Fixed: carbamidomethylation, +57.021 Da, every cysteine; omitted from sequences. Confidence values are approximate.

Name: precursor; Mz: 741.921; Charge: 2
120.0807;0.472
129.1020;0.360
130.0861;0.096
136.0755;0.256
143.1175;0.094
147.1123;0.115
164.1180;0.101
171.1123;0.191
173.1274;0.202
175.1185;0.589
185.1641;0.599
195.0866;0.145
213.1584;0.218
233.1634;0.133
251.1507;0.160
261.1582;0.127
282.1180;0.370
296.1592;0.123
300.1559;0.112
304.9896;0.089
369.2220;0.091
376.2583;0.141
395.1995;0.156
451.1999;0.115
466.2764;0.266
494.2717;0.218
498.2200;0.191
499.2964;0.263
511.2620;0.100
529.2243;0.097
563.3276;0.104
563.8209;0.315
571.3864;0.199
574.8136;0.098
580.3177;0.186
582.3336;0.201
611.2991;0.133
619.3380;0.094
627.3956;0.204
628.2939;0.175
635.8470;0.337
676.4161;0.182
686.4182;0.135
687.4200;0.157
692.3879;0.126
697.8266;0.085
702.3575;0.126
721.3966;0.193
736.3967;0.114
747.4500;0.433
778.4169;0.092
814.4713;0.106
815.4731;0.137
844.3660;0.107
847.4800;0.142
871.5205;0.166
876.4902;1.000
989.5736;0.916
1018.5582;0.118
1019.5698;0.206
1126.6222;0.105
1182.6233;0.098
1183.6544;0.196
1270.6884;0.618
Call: VISGHLEALQFLR - 0.99
Formula: C68H111N19O18
Monoisotopic mass: 1481.8354 Da
Protein: Malonyl-CoA-acyl carrier protein transacylase, mitochondrial (Mcat, Q8R3F5)
Location: 235-247
Stretches of unproven order: Q10-L12
Annotation: {"imm. F": 120.08, "y1": 175.12, "a2": 185.16, "internal-GH": 195.09, "b2": 213.16, "internal-FL-CO": 233.16, "internal-HL": 251.15, "internal-FL": 261.16, "internal-SGH": 282.12, "internal-ISGH": 395.20, "a5": 466.28, "b5": 494.27, "y4": 563.33, "y9++": 563.82, "y11++": 635.85, "y5": 676.42, "y12++": 692.39, "b7": 736.40, "y6": 747.45, "y7": 876.49, "y8": 989.57, "y10": 1183.65, "y11": 1270.69}

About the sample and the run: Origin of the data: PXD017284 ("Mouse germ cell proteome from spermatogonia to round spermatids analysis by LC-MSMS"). The biological source of the sample is Mus musculus. Conditions of this sample: material: male germ cells; fraction: fraction 5. Proteolytic enzyme: trypsin. Which instrument and fragmentation? Q Exactive HF and HCD.